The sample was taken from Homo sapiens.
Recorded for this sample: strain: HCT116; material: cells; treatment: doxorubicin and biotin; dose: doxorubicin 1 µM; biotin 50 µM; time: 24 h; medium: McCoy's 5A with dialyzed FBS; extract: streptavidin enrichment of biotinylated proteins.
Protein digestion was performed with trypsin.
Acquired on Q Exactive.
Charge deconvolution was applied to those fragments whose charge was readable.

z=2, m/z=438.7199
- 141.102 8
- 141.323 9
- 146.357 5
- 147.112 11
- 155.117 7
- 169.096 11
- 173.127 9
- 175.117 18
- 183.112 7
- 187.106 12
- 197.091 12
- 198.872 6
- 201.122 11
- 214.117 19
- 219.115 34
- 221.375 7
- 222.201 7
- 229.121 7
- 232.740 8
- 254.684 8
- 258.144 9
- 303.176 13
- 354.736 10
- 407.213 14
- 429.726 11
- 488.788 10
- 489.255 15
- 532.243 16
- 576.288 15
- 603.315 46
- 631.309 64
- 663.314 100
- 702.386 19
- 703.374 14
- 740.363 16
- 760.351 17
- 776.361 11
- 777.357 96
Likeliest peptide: VNSSWQR [0.99]
Modified residues: none
Molecular formula: C37H57N13O12
Mass error: +0.3 ppm
Backbone bonds with an ion: 6 of 6
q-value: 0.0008
Peak labels:
- 141.102 8 = none
- 141.323 9 = none
- 146.357 5 = none
- 147.112 11 = none
- 155.117 7 = none
- 169.096 11 = none
- 173.127 9 = none
- 175.117 18 = y1
- 183.112 7 = none
- 187.106 12 = none
- 197.091 12 = b2-NH3
- 198.872 6 = none
- 201.122 11 = none
- 214.117 19 = b2
- 219.115 34 = none
- 221.375 7 = none
- 222.201 7 = none
- 229.121 7 = none
- 232.740 8 = none
- 254.684 8 = none
- 258.144 9 = none
- 303.176 13 = y2
- 354.736 10 = none
- 407.213 14 = none
- 429.726 11 = none
- 488.788 10 = none
- 489.255 15 = y3
- 532.243 16 = none
- 576.288 15 = y4
- 603.315 46 = none
- 631.309 64 = none
- 663.314 100 = y5
- 702.386 19 = none
- 703.374 14 = none
- 740.363 16 = none
- 760.351 17 = none
- 776.361 11 = none
- 777.357 96 = y6